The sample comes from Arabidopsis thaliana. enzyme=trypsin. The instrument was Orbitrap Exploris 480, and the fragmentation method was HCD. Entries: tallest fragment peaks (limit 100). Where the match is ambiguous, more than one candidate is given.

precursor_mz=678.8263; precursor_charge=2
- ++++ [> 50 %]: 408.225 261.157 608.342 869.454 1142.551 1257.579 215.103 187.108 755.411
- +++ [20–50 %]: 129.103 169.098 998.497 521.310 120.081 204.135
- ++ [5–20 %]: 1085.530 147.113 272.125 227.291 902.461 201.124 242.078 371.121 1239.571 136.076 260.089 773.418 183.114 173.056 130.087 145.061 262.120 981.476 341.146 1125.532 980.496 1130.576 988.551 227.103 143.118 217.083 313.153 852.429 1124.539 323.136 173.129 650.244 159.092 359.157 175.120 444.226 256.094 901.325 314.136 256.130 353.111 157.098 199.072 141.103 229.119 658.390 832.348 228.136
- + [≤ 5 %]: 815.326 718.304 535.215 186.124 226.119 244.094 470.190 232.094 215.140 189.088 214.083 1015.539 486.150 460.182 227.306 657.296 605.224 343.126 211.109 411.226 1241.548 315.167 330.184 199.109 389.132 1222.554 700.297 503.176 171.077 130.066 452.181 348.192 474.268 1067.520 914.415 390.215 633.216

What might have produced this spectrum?
VDGSENFSLFGGK
Probability correct: 0.99
Other candidates: none

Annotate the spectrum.
120.081 [F immonium], 129.103 [y1-18], 130.087 [y1-17], 145.061 [internal GS], 147.113 [y1], 173.056 [internal DG], 173.129 [internal SL-28], 183.114 [internal SL-18], 186.124 [y2-18], 187.108 [a2], 189.088 [internal SE-28], 199.072 [internal SE-18], 201.124 [internal SL], 204.135 [y2], 215.103 [b2], 217.083 [internal SE], 242.078 [internal DGS-18], 244.094 [internal EN], 260.089 [internal DGS], 261.157 [y3], 262.120 [internal NF], 272.125 [b3], 330.184 [internal FSL-18], 341.146 [b4-18], 348.192 [internal FSL], 359.157 [b4], 389.132 [internal DGSE], 390.215 [y4-18], 408.225 [y4], 470.190 [b5-18], 521.310 [y5], 608.342 [y6], 755.411 [y7], 852.429 [y8-17], 869.454 [y8], 981.476 [y9-17], 998.497 [y9], 1067.520 [y10-18], 1085.530 [y10], 1124.539 [y11-18], 1125.532 [y11-17], 1142.551 [y11], 1239.571 [y12-18], 1257.579 [y12]

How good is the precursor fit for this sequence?
We calculate m/z 678.8251, so the error is +1.7 ppm.